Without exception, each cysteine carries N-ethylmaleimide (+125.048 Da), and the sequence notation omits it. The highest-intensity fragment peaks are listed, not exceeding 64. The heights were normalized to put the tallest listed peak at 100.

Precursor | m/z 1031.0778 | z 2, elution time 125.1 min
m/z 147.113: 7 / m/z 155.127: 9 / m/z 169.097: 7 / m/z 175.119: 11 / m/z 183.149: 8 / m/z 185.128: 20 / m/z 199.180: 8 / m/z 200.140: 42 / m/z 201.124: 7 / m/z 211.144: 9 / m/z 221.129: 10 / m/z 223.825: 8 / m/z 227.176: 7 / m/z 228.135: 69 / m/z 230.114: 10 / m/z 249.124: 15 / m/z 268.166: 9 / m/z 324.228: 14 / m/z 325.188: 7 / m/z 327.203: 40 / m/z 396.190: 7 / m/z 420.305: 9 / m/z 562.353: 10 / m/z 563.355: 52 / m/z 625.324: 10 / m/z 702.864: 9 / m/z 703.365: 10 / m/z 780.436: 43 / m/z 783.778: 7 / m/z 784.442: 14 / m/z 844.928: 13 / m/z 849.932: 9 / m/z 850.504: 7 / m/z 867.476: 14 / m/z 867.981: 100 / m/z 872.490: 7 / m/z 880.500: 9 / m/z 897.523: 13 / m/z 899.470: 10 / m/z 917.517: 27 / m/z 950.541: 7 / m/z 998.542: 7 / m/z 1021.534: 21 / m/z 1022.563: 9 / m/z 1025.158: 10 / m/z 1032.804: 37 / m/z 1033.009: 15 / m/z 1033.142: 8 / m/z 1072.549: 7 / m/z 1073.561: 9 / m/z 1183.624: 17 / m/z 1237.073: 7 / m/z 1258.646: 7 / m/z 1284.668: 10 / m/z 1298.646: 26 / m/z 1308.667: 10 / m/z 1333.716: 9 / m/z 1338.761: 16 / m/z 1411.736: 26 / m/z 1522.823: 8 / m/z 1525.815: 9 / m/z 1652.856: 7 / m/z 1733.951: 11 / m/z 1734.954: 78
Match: NIVPILLDANVSNYDK[Label:13C(6)15N(2)]VR[Label:13C(6)15N(4)] - high
Mods: a heavy SILAC label on K16 and a heavy SILAC label on R18
Elemental formula: C79[13C]12H151N19[15N]6O28
Monoisotopic mass: 2060.1385 Da
Precursor error: +1.2 ppm
Matched intensity: 49%
Backbone bonds with an ion: 9 of 17
Protein match: Protein ROP (Rop, Q07327)
Protein positions: 398-415
Species: Drosophila melanogaster
Assigned peaks:
183.149 internal PI-CO
185.128 y1
199.180 internal IL-CO
200.140 a2
211.144 internal PI
227.176 internal IL
228.135 b2
324.228 internal PIL
327.203 b3
420.305 y3
867.981 y15 2+
899.470 y7
917.517 y16 2+
998.542 y8
1022.563 precursor-NH3 2+
1183.624 y10
1298.646 y11
1411.736 y12
1734.954 y15

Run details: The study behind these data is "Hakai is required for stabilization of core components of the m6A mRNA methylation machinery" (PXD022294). The sample derives from Drosophila melanogaster. Experimental condition: strain: S2R+; material: cells; silac mix: Hakai knockdown (heavy) vs lacZ control knockdown (light), forward. Proteolytic enzyme: trypsin. Spectra were acquired by HCD fragmentation; the instrument was Q Exactive Plus.